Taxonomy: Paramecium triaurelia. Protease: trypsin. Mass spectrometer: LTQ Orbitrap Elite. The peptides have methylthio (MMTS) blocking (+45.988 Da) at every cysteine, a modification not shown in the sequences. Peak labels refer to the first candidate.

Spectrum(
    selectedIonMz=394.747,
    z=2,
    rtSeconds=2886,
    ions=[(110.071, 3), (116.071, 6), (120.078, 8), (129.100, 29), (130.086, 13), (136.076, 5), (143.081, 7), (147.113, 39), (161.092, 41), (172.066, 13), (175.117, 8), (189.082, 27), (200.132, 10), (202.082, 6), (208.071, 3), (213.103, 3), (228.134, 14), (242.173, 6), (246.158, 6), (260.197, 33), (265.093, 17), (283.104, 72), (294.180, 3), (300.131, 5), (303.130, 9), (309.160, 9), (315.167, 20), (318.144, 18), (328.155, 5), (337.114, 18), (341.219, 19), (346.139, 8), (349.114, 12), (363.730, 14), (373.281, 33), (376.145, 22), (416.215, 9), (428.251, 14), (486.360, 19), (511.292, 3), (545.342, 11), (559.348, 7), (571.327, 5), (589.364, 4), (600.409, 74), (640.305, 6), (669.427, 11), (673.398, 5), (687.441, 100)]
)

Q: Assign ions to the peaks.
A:
y1 +K: 147.11
y2 +L: 260.20
y3 +L: 373.28
y4 +I: 486.36
y5 +N: 600.41
y6 +S: 687.44
b3 +TSN: 303.13
b4 +I: 416.22
y1-NH3: 130.09
y6-H2O: 669.43
b5-H2O: 511.29
a2: 161.09
internal-SN: 202.08
internal-NI: 228.13
internal-SNI: 315.17
internal-NIL: 341.22
internal-SNIL: 428.25

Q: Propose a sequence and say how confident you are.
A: TSNILLK
Match probability: 0.95